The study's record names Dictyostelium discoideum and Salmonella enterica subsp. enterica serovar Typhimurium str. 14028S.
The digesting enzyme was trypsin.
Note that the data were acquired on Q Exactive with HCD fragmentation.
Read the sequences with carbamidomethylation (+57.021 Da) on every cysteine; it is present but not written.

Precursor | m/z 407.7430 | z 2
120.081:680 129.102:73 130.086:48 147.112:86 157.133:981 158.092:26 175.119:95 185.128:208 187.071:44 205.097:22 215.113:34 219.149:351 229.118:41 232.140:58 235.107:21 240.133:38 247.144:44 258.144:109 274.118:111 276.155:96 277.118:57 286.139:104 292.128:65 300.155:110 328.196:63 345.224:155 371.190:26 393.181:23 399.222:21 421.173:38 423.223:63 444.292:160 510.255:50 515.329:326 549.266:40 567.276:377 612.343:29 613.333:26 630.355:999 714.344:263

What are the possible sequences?
AIDAVIGR (99%)

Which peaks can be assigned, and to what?
a2 (157.133), y1-NH3 (158.092), y1 (175.119), b2 (185.128), int DA (187.071), y2-NH3 (215.113), int ID (229.118), y2 (232.140), int DAV (286.139), b3 (300.155), y3-NH3 (328.196), y3 (345.224), b4 (371.190), int IDAV (399.222), y4 (444.292), y5 (515.329), y6-H2O (612.343), y6-NH3 (613.333), y6 (630.355)

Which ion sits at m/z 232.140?
The peak at m/z 232.140 comes from y2, that is, the last 2 residues (GR), charge 1+.